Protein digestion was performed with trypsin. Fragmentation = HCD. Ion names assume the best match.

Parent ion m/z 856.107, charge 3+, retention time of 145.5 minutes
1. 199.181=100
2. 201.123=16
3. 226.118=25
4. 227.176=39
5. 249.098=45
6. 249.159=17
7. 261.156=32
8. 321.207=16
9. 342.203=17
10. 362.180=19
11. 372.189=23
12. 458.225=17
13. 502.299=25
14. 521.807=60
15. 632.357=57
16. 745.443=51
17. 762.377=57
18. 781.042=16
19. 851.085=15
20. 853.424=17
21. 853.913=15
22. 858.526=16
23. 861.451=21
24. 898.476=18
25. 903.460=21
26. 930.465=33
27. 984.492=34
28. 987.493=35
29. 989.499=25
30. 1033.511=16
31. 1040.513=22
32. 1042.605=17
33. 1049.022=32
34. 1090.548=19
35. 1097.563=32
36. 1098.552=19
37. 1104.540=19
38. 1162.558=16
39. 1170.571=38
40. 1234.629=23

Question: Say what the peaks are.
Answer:
| m/z | ion |
|---|---|
| 261.156 | y2 +NK |
| 502.299 | y4 +LQ |
| 762.377 | y6 +ME |
| 861.451 | y7 +V |
| 989.499 | y8 +Q |
| 1090.548 | y9 +T |
| 898.476 | y15^2+ |
| 1049.022 | y18^2+ +GED |
| 1170.571 | y20^2+ +DQ |
| 227.176 | b2 +LL |
| 342.203 | b3 +D |
| 1234.629 | b11 |
| 853.424 | b15^2+ |
| 372.189 | y3-NH3 |
| 1040.513 | y18-NH3^2+ |
| 1104.540 | y19-NH3^2+ |
| 199.181 | a2 |
| 458.225 | ETQV internal |

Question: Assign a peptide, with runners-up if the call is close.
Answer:
  LLDQGEDLRHGLETQVMELQNK - very high, 99%